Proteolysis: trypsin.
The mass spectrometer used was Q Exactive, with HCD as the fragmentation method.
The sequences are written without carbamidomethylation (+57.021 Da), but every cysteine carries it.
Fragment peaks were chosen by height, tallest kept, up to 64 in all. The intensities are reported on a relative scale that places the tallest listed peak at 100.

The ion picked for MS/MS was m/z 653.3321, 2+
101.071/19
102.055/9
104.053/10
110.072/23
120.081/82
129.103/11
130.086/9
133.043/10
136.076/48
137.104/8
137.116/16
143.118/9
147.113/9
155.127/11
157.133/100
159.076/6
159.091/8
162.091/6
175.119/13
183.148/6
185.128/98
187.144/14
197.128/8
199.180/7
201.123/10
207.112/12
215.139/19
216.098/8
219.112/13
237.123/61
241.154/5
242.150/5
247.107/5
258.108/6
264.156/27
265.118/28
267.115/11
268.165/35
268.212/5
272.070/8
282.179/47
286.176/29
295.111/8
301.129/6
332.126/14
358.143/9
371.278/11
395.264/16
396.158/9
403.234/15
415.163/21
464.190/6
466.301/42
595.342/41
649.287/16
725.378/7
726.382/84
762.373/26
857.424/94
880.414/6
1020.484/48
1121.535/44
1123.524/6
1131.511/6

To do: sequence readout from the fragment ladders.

For precursor m/z 653.3321 and charge 2+: neutral mass 1304.650 Da.

From a start of water plus a proton (19.018), the y ions read from the C-terminal end:
y(n) 282.179: +263.161 = an unread stretch
y(n) 395.264: +113.085 = L/I
y(n) 466.301: +71.037 = A
y(n) 595.342: +129.041 = E
y(n) 726.382: +131.040 = M
y(n) 857.424: +131.042 = M
y(n) 1020.484: +163.060 = Y
End of the y ladder to MH+: 285.17 = an unread stretch

b-ion series, N-terminus onward, starting at 1.007 (a proton):
b2 185.128: +184.121 = a gap (could be A + L/I, in either order)
b3 286.176: +101.048 = T
b(n) 1121.535: +835.359 = an unread stretch
Last b ion to MH+ minus water: 166.11 = R(+10.01)

The complement of y 282.179 lies 97.05 from b 1121.535: P

What the steps support is <gap 184.121>TYMMEALPR[+10.0083]; they leave the rest open. I and L are not distinguished.

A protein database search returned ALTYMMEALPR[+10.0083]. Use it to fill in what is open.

AL weighs 184.121, for the gap of 184.121.
Peptide mass: 1304.650 Da (calculated).

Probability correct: 0.99
Fragment assignments:
imm(E): 102.055
imm(M): 104.053
imm(Y): 136.076
a2: 157.133
b2: 185.128
internal LT-CO: 187.144
internal LT-H2O: 197.128
internal LT: 215.139
internal TY-CO: 237.123
internal TY-H2O: 247.107
internal TY: 265.118
internal YM-CO: 267.115
b3-H2O: 268.165
y2: 282.179
b3: 286.176
internal YM: 295.111
internal MEA: 332.126
y3: 395.264
internal TYM: 396.158
y4: 466.301
y5: 595.342
y6: 726.382
y7: 857.424
y8: 1020.484
b10: 1121.535